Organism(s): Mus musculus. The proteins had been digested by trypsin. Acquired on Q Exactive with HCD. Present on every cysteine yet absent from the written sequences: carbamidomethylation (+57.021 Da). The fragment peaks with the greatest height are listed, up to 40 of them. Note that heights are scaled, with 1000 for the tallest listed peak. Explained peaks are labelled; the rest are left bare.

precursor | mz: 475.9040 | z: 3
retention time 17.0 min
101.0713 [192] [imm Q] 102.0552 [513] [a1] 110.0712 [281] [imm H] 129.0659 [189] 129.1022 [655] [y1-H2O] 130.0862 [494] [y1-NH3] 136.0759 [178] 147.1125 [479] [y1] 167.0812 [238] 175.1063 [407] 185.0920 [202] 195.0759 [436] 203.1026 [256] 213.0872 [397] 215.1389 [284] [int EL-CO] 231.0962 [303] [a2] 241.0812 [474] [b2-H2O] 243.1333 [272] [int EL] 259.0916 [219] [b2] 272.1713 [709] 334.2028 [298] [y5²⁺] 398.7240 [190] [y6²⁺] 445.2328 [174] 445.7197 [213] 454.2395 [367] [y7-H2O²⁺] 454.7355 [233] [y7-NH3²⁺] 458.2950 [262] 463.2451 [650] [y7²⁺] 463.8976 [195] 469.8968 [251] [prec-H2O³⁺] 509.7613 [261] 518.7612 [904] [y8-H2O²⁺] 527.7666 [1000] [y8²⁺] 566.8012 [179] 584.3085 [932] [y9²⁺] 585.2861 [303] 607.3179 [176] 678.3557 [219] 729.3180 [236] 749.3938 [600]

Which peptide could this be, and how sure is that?
1) EELEEEHRVQK (confidence 0.99)

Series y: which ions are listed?
y1, y5, y6, y7, y8 and y9.

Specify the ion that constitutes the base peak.
The ion at m/z 527.7666 is y8²⁺, corresponding to the last 8 residues (EEEHRVQK), charge 2+.

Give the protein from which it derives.
Matrix-remodeling-associated protein 7 (Mxra7, Q9CZH7), residues 134 to 144.